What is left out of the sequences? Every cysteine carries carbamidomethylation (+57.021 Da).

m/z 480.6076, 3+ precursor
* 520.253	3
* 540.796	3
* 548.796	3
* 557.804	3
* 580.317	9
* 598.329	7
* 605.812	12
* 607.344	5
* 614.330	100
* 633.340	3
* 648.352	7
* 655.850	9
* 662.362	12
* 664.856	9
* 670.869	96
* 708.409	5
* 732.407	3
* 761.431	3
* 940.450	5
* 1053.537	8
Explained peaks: 580.317 y4, 708.409 y5 +K, 540.796 y8^2 +RTD, 614.330 y9^2 +F, 670.869 y10^2 +L, 732.407 b6, 633.340 b10^2, 605.812 y9-NH3^2, 662.362 y10-NH3^2, 520.253 internal FRTD
Call: VLFRTDKYEIR
Confidence: firm
Runners-up: none close
PTMs: none
Chemical formula: C66H106N18O18
Calculated mass: 1438.7932 Da
Error: +5.4 ppm
Bonds covered: 6 of 10
Observed mass: 1438.801 Da
Stretches of unproven order: R4-D6, Y8-I10

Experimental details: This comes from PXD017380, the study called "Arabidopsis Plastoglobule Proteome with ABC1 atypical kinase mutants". Species of origin: Arabidopsis thaliana. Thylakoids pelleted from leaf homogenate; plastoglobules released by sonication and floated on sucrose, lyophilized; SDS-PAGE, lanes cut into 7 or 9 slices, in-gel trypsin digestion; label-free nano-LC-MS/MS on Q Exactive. Conditions of this sample: strain: Col-0; time: 2.5 weeks growth; medium: soil, 16 hour photoperiod. The protease used was trypsin. Acquisition instrument: Q Exactive.